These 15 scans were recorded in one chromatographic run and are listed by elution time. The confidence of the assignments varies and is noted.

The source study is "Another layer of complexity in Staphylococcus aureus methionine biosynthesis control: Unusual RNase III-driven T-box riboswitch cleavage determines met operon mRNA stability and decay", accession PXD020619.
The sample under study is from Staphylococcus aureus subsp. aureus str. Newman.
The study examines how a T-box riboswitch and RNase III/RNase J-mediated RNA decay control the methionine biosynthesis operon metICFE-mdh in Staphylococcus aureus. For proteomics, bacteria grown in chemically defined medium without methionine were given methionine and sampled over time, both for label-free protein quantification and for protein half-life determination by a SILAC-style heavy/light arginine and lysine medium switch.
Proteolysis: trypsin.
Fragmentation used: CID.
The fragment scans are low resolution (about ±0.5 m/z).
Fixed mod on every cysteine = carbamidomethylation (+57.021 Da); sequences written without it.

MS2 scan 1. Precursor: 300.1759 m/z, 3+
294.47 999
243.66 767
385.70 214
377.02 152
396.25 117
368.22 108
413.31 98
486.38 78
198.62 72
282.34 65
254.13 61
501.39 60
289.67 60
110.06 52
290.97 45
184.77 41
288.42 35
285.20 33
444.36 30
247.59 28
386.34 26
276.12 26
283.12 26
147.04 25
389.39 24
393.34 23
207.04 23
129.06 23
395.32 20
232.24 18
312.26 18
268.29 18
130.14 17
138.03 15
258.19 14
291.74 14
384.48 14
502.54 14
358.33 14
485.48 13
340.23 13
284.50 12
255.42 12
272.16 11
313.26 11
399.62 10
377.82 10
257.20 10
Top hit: KFHPLEK [99%]
Modified residues: none
Observed mass: 897.506 Da
Fragment annotation: {"immonium H": 110.06, "y1": 147.04, "y4++": 243.66, "prec-H2O+++": 294.47, "b6++ or y6-H2O++": 377.02, "y6++": 385.70, "y3": 389.39, "b3-H2O": 395.32, "b3-NH3": 396.25, "b3": 413.31, "y4": 486.38}

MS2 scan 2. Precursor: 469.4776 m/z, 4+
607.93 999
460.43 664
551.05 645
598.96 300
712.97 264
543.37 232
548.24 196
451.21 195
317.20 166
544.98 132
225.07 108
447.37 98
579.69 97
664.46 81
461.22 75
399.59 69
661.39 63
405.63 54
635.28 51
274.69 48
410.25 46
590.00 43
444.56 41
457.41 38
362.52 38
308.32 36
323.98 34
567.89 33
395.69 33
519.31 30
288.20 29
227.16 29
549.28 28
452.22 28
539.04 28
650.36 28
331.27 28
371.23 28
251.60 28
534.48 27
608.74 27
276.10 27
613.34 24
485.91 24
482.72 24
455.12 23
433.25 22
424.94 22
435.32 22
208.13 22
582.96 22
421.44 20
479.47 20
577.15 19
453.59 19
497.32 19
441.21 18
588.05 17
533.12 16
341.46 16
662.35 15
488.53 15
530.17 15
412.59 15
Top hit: SHPEPIEDNDKHETVK [45%] / SHPEPIEDNDKHDTIK [40%]
Another sequence also explains some of the peaks.
Observed mass: 1873.881 Da
Fragment annotation (top candidate): {"b2": 225.07, "b4": 451.21, "b4 iso1": 452.22, "y9++": 543.37, "b5": 548.24, "b5 iso1": 549.28, "y14+++": 551.05, "y10-H2O++": 598.96, "y10++": 607.93, "y5": 613.34, "b6": 661.39, "b6 iso1": 662.35, "y11++": 664.46, "y12++": 712.97}

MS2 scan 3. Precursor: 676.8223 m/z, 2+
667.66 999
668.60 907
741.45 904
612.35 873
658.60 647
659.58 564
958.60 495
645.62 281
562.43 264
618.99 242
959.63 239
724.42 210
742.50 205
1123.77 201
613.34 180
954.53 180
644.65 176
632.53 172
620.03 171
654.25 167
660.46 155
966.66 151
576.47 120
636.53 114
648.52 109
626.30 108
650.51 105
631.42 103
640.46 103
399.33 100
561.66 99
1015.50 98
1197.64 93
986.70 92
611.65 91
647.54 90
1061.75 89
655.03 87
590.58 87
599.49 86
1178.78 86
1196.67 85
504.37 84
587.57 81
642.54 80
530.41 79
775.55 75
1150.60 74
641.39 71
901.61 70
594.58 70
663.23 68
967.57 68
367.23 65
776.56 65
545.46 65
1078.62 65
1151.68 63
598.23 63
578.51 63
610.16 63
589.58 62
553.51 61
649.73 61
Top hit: RLENLDCNYR [99%]
Modified residues: only the fixed ones
Observed mass: 1351.630 Da
Fragment annotation: {"b3": 399.33, "y4": 612.35, "y4 iso1": 613.34, "b5": 626.30, "prec-H2O++": 667.66, "b6-NH3": 724.42, "b6": 741.45, "b6 iso1": 742.50, "b7": 901.61, "y7": 954.53, "b8": 1015.50, "a9": 1150.60, "y9": 1196.67}

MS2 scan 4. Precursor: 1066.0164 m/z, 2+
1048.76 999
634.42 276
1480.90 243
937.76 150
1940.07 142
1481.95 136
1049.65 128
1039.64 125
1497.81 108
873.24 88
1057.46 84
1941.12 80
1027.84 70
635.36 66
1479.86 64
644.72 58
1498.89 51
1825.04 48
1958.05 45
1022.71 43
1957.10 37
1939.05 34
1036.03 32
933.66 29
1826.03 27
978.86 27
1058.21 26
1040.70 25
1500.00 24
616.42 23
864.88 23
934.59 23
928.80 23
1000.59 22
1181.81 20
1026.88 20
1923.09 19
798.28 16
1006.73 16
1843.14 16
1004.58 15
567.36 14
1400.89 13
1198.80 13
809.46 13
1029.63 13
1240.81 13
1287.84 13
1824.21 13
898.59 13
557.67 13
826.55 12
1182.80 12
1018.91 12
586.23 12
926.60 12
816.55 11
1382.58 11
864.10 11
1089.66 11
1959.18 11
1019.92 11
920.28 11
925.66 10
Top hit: QEENTIEVVRPSDSKEDR [90%]
Modified residues: none
Observed mass: 2130.018 Da
Fragment annotation: {"y5-H2O": 616.42, "y5": 634.42, "y5 iso1": 635.36, "y11++": 644.72, "y15++": 873.24, "y16-H2O++": 928.80, "y8": 933.66, "y16++": 937.76, "prec-H2O++": 1057.46, "b10-NH3": 1181.81, "b10-NH3 iso1": 1182.80, "b13-H2O": 1479.86, "b13-NH3": 1480.90, "b13-NH3 iso1": 1481.95, "b13": 1497.81, "b13 iso1": 1498.89, "b16-NH3": 1825.04, "b16-NH3 iso1": 1826.03, "b17-H2O": 1939.05, "b17-NH3": 1940.07, "b17-NH3 iso1": 1941.12, "b17": 1957.10, "b17 iso1": 1958.05}

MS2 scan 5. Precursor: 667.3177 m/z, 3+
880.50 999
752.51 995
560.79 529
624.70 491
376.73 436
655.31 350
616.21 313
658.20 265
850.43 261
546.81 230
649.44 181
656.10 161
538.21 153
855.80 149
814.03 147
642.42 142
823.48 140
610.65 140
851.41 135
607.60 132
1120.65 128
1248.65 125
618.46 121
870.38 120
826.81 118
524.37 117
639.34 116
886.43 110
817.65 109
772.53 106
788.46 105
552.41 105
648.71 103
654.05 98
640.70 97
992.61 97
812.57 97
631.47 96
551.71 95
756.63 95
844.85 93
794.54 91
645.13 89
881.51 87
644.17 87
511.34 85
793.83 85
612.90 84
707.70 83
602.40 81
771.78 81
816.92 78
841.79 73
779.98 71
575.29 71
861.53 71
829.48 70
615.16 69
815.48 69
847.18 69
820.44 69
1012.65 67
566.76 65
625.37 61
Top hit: KEFNVECNVGAPMVSYR [99%]
Modified residues: only the fixed ones
Observed mass: 1998.931 Da
Fragment annotation: {"y6++": 376.73, "b8++": 511.34, "y4": 524.37, "b9++": 560.79, "b11-H2O++ or b11-NH3++": 616.21, "b5": 618.46, "b11++": 624.70, "y5": 655.31, "y6": 752.51, "b14++": 788.46, "y7": 823.48, "y8": 880.50, "y8 iso1": 881.51, "b9": 1120.65, "b11": 1248.65}

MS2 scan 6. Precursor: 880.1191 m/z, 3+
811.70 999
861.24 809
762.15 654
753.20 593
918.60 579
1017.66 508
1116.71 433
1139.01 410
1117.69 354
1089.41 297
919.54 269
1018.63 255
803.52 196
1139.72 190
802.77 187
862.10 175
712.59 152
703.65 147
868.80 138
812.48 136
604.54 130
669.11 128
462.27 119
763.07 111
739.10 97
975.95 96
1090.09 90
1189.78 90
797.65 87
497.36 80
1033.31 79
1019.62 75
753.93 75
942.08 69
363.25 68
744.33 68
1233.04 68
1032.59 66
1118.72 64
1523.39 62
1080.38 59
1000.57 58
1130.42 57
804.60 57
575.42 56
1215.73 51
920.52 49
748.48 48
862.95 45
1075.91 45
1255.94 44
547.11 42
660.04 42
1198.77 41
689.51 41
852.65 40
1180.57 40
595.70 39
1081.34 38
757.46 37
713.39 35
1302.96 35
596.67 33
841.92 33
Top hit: KDLSNAGAHVVDESVVVDNNIVTSR [99%]
Modified residues: none
Observed mass: 2637.335 Da
Fragment annotation: {"y3": 363.25, "y4": 462.27, "b10++": 497.36, "b11++": 547.11, "y5": 575.42, "b12++": 604.54, "b13-H2O++": 660.04, "b13++": 669.11, "y6": 689.51, "b14-H2O++": 703.65, "b14++": 712.59, "b15-H2O++": 753.20, "b8": 757.46, "b15++": 762.15, "b16-H2O++": 802.77, "y7": 803.52, "y7 iso1": 804.60, "b16++": 811.70, "b17++": 861.24, "y8": 918.60, "y8 iso1": 919.54, "b19++": 975.95, "y9-NH3": 1000.57, "y9": 1017.66, "y9 iso1": 1018.63, "b21++ or y21-H2O++": 1089.41, "y10": 1116.71, "y10 iso1": 1117.69, "b22++": 1139.01, "y11": 1215.73, "y24++": 1255.94}

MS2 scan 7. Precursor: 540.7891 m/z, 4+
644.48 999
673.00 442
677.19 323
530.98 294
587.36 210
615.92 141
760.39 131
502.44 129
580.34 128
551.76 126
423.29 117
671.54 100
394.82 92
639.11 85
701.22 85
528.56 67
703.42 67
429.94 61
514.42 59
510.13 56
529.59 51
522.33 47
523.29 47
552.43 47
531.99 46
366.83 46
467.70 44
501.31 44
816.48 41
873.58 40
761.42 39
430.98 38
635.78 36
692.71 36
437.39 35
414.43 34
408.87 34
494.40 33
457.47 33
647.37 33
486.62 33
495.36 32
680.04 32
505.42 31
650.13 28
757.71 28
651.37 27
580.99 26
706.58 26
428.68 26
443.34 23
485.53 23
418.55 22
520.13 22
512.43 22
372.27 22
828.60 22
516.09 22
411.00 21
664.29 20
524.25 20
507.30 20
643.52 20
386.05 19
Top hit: none found
Observed mass: 2159.127 Da

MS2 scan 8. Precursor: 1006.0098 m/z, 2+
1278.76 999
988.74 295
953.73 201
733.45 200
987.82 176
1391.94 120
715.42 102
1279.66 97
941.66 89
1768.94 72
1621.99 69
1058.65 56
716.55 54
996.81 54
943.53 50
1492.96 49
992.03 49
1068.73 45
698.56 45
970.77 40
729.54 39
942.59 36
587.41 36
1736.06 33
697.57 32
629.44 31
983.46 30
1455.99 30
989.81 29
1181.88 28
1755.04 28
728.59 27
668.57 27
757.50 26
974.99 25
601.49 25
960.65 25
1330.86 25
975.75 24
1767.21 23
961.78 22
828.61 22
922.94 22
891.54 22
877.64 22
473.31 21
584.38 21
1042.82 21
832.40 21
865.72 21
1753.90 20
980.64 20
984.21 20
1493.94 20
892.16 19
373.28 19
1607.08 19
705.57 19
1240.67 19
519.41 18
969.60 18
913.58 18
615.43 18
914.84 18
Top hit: NKFETLPIDSANYIETR [99%]
Modified residues: none
Observed mass: 2010.005 Da
Fragment annotation: {"b3-NH3": 373.28, "b4": 519.41, "b6-H2O": 715.42, "b6": 733.45, "b8": 943.53, "y8": 953.73, "b9": 1058.65, "y9": 1068.73, "y10": 1181.88, "y11": 1278.76, "y11 iso1": 1279.66, "b12": 1330.86, "y12": 1391.94, "y13": 1492.96, "b14": 1607.08, "y14": 1621.99, "b15": 1736.06, "y15": 1768.94}

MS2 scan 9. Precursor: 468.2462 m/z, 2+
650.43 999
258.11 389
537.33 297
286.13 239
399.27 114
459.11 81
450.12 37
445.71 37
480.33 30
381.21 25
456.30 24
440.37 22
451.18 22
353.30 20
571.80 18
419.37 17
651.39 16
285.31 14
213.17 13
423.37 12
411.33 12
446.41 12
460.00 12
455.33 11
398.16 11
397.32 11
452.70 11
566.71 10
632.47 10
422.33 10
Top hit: [+42.0106]-ENLGYGLK [90%]
Modified residues: acetylation on the N-terminus
Observed mass: 934.478 Da
Fragment annotation: {"a2": 258.11, "b2": 286.13, "b3-H2O": 381.21, "b3": 399.27, "b4": 456.30, "prec-H2O++": 459.11, "y4": 480.33, "y5": 537.33, "y6": 650.43, "y6 iso1": 651.39}

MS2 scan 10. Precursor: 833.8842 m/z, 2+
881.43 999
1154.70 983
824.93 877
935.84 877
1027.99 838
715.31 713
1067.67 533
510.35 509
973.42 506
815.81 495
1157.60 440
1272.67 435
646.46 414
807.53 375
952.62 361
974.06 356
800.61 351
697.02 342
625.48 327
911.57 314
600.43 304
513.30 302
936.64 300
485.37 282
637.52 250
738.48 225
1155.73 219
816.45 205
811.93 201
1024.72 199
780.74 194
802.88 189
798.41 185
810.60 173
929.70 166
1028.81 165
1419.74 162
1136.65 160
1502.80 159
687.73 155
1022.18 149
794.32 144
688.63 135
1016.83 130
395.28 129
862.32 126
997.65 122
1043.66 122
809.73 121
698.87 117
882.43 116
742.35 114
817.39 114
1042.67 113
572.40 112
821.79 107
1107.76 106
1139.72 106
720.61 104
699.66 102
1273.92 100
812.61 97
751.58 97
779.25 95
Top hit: [-17.0265]-QYTHSDITLDDFTK [99%]
Modified residues: cyclisation to pyroglutamate on the N-terminus
Observed mass: 1665.754 Da
Fragment annotation: {"y3": 395.28, "a4": 485.37, "y4": 510.35, "b4": 513.30, "a5": 572.40, "b5": 600.43, "y5": 625.48, "y11++": 646.46, "y12++": 697.02, "b6": 715.31, "y6": 738.48, "prec-H2O++": 824.93, "y8": 952.62, "b9": 1042.67, "y9": 1067.67, "y10-H2O": 1136.65, "y10": 1154.70, "y10 iso1": 1155.73, "b10": 1157.60, "b11": 1272.67, "b12": 1419.74, "b13-H2O": 1502.80}

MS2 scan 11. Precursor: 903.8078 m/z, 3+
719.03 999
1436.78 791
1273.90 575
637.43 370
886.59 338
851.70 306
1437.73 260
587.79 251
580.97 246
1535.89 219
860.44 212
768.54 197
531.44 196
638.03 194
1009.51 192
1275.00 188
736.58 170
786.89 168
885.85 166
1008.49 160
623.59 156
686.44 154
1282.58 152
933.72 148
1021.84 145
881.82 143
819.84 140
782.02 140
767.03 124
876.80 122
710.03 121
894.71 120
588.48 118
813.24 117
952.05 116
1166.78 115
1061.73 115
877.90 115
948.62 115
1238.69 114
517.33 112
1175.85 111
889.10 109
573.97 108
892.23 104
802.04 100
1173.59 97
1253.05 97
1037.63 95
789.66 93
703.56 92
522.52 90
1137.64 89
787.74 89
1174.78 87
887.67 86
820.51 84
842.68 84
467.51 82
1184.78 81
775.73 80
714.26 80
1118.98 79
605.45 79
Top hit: NDKVIHLIGAIVPTTEVTDNAEMTK [90%]
Modified residues: none
Observed mass: 2708.402 Da
Fragment annotation: {"b8++": 467.51, "b10++": 531.44, "b12++": 637.43, "y13++": 719.03, "b14++": 736.58, "y14++": 768.54, "b7": 820.51, "b16-H2O++": 842.68, "b16++": 851.70, "y17++": 889.10, "b17-H2O++": 892.23, "b8": 933.72, "y9": 1008.49, "b19++": 1009.51, "b10": 1061.73, "y21-NH3++": 1118.98, "y10": 1137.64, "y11": 1238.69, "b12": 1273.90, "b12 iso1": 1275.00, "b24++": 1282.58, "y13": 1436.78, "y13 iso1": 1437.73, "y14": 1535.89}

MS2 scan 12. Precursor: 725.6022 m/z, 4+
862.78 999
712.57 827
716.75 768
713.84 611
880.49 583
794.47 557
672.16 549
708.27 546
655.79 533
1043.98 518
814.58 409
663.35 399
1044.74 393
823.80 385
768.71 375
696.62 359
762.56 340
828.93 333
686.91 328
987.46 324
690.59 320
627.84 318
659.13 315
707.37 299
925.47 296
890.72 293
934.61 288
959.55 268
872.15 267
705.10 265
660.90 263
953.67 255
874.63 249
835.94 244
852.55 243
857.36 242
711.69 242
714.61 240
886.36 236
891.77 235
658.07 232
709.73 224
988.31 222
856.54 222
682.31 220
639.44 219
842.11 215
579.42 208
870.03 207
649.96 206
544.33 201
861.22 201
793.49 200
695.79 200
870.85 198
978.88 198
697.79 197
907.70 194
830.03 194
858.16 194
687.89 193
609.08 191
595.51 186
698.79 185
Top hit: QPTPDKAEDNAFFPSPYSLSQYTAPK [90%]
Modified residues: none
Observed mass: 2898.380 Da
Fragment annotation: {"y5 or y10++": 579.42, "b12++": 658.07, "y6": 707.37, "y14++": 793.49, "y7": 794.47, "b15++": 823.80, "b16++": 872.15, "b17++": 953.67, "y17++": 959.55}

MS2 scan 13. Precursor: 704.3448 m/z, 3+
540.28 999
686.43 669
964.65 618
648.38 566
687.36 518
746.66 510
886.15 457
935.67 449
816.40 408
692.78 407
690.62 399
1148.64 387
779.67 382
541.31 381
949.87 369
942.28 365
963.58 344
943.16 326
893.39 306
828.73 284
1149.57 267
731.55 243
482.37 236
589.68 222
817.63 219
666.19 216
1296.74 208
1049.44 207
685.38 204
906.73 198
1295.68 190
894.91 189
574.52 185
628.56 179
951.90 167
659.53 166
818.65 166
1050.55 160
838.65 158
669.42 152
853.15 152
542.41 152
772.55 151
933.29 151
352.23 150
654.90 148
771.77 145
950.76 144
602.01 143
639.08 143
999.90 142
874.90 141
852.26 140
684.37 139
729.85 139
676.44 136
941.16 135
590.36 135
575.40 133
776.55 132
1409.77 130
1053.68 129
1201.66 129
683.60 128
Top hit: DLADEYKDVVFIYPMHR [99%]
Modified residues: none
Observed mass: 2110.013 Da
Fragment annotation: {"y5++": 352.23, "y7++": 482.37, "y4": 540.28, "y4 iso1": 541.31, "y15+++": 628.56, "y10++": 639.08, "b11++": 648.38, "y16+++": 666.19, "y5-H2O": 685.38, "y6": 816.40, "y14++": 906.73, "y15++": 942.28, "y7": 963.58, "b9": 1049.44, "b9 iso1": 1050.55, "b10": 1148.64, "b10 iso1": 1149.57, "b11": 1295.68}

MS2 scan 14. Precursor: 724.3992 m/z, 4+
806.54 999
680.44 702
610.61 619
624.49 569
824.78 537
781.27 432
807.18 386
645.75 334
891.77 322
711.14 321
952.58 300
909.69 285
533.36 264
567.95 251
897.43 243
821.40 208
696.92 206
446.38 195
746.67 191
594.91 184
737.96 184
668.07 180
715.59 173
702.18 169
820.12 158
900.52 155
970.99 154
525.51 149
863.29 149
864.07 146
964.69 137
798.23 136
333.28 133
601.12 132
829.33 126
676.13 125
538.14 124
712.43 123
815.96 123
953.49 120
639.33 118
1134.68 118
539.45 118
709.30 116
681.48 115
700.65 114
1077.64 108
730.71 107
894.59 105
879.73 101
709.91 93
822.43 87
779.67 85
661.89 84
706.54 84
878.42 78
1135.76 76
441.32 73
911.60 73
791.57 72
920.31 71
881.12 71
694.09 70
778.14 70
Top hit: LGFKEMEEIGLSTGLPLVLHGGTGIPTK [90%]
Modified residues: none
Observed mass: 2893.568 Da
Fragment annotation: {"y4-NH3": 441.32, "b4": 446.38, "b9++": 539.45, "b10++": 567.95, "b11++": 624.49, "y13++": 645.75, "b12++": 668.07, "y14++": 702.18, "b6": 706.54, "y8-H2O": 712.43, "y15++ or y22+++": 730.71, "y16++": 781.27, "y17++": 824.78, "y18++": 881.12, "y19++": 909.69, "b9": 1077.64, "b10": 1134.68, "b10 iso1": 1135.76}

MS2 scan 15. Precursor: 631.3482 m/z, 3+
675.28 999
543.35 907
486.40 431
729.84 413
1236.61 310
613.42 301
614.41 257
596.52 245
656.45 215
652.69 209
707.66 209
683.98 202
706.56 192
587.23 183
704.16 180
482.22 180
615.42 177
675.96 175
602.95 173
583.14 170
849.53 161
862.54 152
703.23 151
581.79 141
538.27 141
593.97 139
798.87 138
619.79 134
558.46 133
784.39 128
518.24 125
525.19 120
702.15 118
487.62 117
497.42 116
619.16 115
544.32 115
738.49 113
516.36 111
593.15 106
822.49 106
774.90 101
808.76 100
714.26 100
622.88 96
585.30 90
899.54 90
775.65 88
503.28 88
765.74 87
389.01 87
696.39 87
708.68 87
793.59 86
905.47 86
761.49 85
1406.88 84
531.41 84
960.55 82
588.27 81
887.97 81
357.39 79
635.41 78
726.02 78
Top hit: FGLVAFASSLDQIGPLTR [99%]
Modified residues: none
Observed mass: 1891.023 Da
Fragment annotation: {"y4": 486.40, "b10++": 497.42, "y5": 543.35, "y5 iso1": 544.32, "y11++": 593.97, "b12++": 619.16, "b6": 635.41, "y6": 656.45, "b13++": 675.28, "y13++": 703.23, "b14++": 704.16, "b7": 706.56, "y14++": 738.49, "y7": 784.39, "b8": 793.59, "y8": 899.54, "b12": 1236.61, "b14": 1406.88}